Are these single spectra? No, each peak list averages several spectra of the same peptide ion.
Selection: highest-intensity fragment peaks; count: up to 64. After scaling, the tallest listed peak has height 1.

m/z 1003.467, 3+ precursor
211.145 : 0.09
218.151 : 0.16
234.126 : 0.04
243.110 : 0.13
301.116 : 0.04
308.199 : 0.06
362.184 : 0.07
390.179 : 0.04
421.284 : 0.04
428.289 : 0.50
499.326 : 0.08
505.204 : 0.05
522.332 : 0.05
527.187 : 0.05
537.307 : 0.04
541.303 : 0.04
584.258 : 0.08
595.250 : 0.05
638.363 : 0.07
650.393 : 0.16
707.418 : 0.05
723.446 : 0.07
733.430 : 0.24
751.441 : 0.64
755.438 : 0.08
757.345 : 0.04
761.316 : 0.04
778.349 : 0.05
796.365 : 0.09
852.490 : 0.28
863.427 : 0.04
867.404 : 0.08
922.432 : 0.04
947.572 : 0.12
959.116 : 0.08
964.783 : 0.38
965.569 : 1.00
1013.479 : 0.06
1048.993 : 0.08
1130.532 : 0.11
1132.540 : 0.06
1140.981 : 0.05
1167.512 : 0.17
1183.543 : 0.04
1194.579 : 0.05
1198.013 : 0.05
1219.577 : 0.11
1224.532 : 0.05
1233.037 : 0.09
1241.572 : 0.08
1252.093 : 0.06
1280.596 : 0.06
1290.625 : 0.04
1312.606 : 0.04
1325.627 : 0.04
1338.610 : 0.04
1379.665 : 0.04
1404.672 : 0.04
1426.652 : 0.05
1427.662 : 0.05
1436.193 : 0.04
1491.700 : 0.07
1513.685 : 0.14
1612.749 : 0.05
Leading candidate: GANFDKYAGQDIVSNASC[+57.0215]TTNC[+57.0215]LAPLAK + a sodium ion in place of a proton (+21.982 Da) (site open) (prob. 90%)
From protein: Glyceraldehyde-3-phosphate dehydrogenase A (gapA, P0A9B2)
Position in protein: 133-160
Taxon: Escherichia coli
Fragment assignments:
211.145 : 0.09 [none]
218.151 : 0.16 [y2]
234.126 : 0.04 [none]
243.110 : 0.13 [b3]
301.116 : 0.04 [none]
308.199 : 0.06 [none]
362.184 : 0.07 [a4]
390.179 : 0.04 [b4]
421.284 : 0.04 [none]
428.289 : 0.50 [y4]
499.326 : 0.08 [y5]
505.204 : 0.05 [b5]
522.332 : 0.05 [none]
527.187 : 0.05 [none]
537.307 : 0.04 [none]
541.303 : 0.04 [none]
584.258 : 0.08 [none]
595.250 : 0.05 [b11^2+]
638.363 : 0.07 [none]
650.393 : 0.16 [none]
707.418 : 0.05 [none]
723.446 : 0.07 [none]
733.430 : 0.24 [none]
751.441 : 0.64 [none]
755.438 : 0.08 [none]
757.345 : 0.04 [none]
761.316 : 0.04 [none]
778.349 : 0.05 [b7-H2O]
796.365 : 0.09 [b7]
852.490 : 0.28 [none]
863.427 : 0.04 [none]
867.404 : 0.08 [b8]
922.432 : 0.04 [none]
947.572 : 0.12 [none]
959.116 : 0.08 [none]
964.783 : 0.38 [none]
965.569 : 1.00 [none]
1013.479 : 0.06 [none]
1048.993 : 0.08 [none]
1130.532 : 0.11 [none]
1132.540 : 0.06 [none]
1140.981 : 0.05 [none]
1167.512 : 0.17 [none]
1183.543 : 0.04 [none]
1194.579 : 0.05 [none]
1198.013 : 0.05 [none]
1219.577 : 0.11 [none]
1224.532 : 0.05 [none]
1233.037 : 0.09 [none]
1241.572 : 0.08 [none]
1252.093 : 0.06 [none]
1280.596 : 0.06 [none]
1290.625 : 0.04 [none]
1312.606 : 0.04 [none]
1325.627 : 0.04 [none]
1338.610 : 0.04 [none]
1379.665 : 0.04 [none]
1404.672 : 0.04 [none]
1426.652 : 0.05 [none]
1427.662 : 0.05 [none]
1436.193 : 0.04 [none]
1491.700 : 0.07 [none]
1513.685 : 0.14 [none]
1612.749 : 0.05 [none]

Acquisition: This one is from Escherichia coli. Fragmented by HCD.